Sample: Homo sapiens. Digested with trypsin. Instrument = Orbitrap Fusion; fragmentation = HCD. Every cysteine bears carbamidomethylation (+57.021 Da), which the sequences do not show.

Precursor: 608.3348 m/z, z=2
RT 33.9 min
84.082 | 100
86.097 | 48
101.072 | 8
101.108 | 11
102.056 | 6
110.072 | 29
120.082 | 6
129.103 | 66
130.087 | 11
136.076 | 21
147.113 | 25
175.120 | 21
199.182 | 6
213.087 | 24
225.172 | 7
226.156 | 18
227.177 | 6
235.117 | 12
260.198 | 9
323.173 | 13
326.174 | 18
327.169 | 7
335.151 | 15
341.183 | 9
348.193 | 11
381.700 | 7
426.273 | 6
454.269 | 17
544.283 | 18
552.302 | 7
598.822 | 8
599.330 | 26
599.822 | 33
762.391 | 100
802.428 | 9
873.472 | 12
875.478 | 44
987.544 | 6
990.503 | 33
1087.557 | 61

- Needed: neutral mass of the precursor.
  Taking the proton mass 1.00728 off the m/z and then multiplying by 2 gives 1214.655 Da.

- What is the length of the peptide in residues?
  10 residues long.

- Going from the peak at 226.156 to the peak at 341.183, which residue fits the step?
  A gap of 115.027 fits aspartate (D), residue mass 115.027.

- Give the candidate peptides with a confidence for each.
  - KPDLPQTNFR - 99%

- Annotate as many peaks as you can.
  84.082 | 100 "immonium K-NH3"
86.097 | 48 "immonium L/I"
101.072 | 8 "immonium Q"
101.108 | 11 "a1"
102.056 | 6 "none"
110.072 | 29 "none"
120.082 | 6 "immonium F"
129.103 | 66 "none"
130.087 | 11 "none"
136.076 | 21 "none"
147.113 | 25 "none"
175.120 | 21 "y1"
199.182 | 6 "none"
213.087 | 24 "internal-PD"
225.172 | 7 "none"
226.156 | 18 "b2"
227.177 | 6 "none"
235.117 | 12 "none"
260.198 | 9 "none"
323.173 | 13 "b3-H2O"
326.174 | 18 "internal-PDL"
327.169 | 7 "internal-PQT"
335.151 | 15 "none"
341.183 | 9 "b3"
348.193 | 11 "none"
381.700 | 7 "y6++"
426.273 | 6 "a4"
454.269 | 17 "b4"
544.283 | 18 "y9++"
552.302 | 7 "none"
598.822 | 8 "none"
599.330 | 26 "precursor-H2O++"
599.822 | 33 "precursor-NH3++"
762.391 | 100 "y6"
802.428 | 9 "none"
873.472 | 12 "none"
875.478 | 44 "y7"
987.544 | 6 "none"
990.503 | 33 "y8"
1087.557 | 61 "y9"

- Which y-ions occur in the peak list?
  y1, y6, y7, y8 and y9.